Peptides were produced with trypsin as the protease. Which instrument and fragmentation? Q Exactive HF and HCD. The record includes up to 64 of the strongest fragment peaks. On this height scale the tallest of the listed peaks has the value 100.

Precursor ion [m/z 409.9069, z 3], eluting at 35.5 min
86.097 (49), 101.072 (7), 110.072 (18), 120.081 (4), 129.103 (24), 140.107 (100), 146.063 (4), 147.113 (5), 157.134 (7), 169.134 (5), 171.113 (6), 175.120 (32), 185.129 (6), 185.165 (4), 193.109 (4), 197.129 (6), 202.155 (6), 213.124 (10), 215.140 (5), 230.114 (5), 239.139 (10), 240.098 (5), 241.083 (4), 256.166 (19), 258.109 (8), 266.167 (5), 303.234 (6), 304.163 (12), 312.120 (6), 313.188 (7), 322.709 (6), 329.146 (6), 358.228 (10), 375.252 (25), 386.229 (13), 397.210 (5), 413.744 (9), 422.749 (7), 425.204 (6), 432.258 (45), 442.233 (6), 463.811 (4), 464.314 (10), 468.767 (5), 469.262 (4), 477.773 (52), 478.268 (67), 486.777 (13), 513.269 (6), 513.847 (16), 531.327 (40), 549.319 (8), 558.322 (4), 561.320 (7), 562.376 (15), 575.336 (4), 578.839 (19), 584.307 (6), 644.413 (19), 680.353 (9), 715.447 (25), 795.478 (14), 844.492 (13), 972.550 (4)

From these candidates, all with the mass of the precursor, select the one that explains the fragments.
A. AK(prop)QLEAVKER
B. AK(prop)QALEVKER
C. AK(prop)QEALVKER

C, namely AK(prop)QEALVKER. Ion types: b and y; matched: 11 for A, 11 for B and 17 for C.

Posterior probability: 90%
Peak annotations:
mz,ion
478.268,y8-NH3^2
477.773,y8-H2O^2
86.097,immonium L/I
432.258,y3
531.327,y4
175.120,y1
715.447,y6
644.413,y5
256.166,b2
578.839,y9^2
486.777,y8^2
844.492,y7
386.229,y9^3
304.163,y2
358.228,y6^2
239.139,b2-NH3
413.744,y7-H2O^2
258.109,int QE
101.072,immonium Q
157.134,int AL-CO
422.749,y7^2
313.188,int K(prop)Q
329.146,int QEA
442.233,int K(prop)QE
322.709,y5^2
584.307,b5
185.129,int AL
513.269,b4
266.167,y4^2
230.114,int QE-CO
240.098,int QE-H2O
972.550,y8